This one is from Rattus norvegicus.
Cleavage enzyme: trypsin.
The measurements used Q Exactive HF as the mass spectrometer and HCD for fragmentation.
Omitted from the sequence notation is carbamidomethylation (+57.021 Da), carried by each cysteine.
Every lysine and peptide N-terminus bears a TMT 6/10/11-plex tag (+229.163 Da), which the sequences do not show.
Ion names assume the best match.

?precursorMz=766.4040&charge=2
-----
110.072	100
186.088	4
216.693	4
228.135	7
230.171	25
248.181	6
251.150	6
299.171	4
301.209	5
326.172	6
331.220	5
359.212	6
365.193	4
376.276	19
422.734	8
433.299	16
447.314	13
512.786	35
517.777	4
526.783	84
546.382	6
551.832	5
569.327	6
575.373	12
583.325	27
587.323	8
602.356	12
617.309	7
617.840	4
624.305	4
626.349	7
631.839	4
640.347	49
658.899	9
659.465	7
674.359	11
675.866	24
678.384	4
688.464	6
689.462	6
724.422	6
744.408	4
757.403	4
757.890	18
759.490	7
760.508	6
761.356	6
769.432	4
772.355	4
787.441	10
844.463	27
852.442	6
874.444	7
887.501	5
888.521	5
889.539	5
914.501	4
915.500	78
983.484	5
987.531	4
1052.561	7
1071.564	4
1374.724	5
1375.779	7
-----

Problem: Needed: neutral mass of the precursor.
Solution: 1530.793 Da, calculated as (m/z − 1.00728) × 2.

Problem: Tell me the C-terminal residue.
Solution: Tyrosine (Y)

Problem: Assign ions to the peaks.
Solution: 617.309 [y5], 359.212 [b1 +E], 587.323 [b3 +VE], 674.359 [b4 +S], 787.441 [b5 +I], 844.463 [b6 +G], 915.500 [b7 +A], 1052.561 [b8 +H], 526.783 [b8++], 583.325 [b9++ +L], 640.347 [b10++ +N], 675.866 [b11++ +A], 769.432 [b5-H2O], 517.777 [b8-H2O++], 631.839 [b10-NH3++], 331.220 [a1], 887.501 [a7], 757.403 [parent-H2O++], 757.890 [parent-NH3++], 186.088 [int NA], 228.135 [int LN], 251.150 [int HL], 299.171 [int LNA], 365.193 [int HLN], 110.072 [immonium H], 230.171 [tag ion]

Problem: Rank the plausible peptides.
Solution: EVESIGAHLNAY [secure, 99%]